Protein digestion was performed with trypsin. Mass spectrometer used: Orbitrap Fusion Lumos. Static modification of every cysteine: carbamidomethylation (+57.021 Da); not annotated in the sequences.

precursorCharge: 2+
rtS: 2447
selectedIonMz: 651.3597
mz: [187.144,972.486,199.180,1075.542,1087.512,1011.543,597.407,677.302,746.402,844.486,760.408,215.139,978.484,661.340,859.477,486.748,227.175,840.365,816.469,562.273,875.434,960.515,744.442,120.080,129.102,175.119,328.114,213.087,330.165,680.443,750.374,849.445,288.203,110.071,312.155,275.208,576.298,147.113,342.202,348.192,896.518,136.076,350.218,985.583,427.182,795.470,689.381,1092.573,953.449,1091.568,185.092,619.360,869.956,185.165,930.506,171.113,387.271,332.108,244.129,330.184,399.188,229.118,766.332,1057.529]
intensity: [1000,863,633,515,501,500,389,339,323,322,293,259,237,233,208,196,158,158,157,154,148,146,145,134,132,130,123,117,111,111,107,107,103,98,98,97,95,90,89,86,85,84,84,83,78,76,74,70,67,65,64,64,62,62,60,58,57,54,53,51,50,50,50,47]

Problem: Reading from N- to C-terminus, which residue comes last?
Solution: R = arginine.

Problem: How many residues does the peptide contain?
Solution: The peptide is 11 residues long.

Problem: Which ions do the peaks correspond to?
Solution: y1 = 175.119 | y2 = 288.203 | y3 = 387.271 | y5 = 597.407 | y6 = 744.442 | y7 = 859.477 | y8 = 960.515 | y9 = 1075.542 | b2 = 227.175 | b3 = 342.202 | y6-CH4SO = 680.443 | y7-CH4SO = 795.470 | y8-CH4SO = 896.518 | y9-CH4SO = 1011.543 | y9-H2O = 1057.529 | a2 = 199.180 | parent-CH4SO++ = 619.360 | int. IDT-H2O = 312.155 | int. IDT = 330.165 | int. DTD = 332.108

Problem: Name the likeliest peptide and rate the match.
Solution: LIDTDM(ox)PIVIR, 99%

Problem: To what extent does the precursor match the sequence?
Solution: The theoretical value, m/z 651.3603, yields a relative error of -0.9 ppm.